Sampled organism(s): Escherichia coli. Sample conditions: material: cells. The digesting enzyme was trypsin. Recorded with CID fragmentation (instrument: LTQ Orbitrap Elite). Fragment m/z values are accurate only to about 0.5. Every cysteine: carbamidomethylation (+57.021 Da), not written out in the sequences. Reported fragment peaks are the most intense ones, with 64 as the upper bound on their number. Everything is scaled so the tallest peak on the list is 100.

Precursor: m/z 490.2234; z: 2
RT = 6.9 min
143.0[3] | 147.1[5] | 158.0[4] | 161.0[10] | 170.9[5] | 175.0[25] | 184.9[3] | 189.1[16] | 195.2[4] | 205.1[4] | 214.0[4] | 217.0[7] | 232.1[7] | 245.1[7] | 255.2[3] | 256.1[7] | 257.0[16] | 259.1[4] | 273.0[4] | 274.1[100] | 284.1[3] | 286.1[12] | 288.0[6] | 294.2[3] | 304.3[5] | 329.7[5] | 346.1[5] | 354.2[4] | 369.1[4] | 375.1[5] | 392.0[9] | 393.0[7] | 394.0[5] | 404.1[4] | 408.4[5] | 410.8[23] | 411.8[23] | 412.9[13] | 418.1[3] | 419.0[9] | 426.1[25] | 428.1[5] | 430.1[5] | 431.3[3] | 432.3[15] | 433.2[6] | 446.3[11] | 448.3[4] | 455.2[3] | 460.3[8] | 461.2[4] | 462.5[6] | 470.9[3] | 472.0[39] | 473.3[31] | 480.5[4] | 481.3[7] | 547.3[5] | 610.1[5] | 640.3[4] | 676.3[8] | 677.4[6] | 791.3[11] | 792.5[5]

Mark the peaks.
y1 (175.0), y3 (432.3), y4 (547.3), y4++ (274.1), y6 (791.3), b2 (189.1), y1-NH3 (158.0), b3-H2O (286.1), a2 (161.0), y5 or b6 (676.3)

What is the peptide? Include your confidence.
STDEDKER, probability 0.99

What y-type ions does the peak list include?
y1, y3, y4 and y6.

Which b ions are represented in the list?
b2.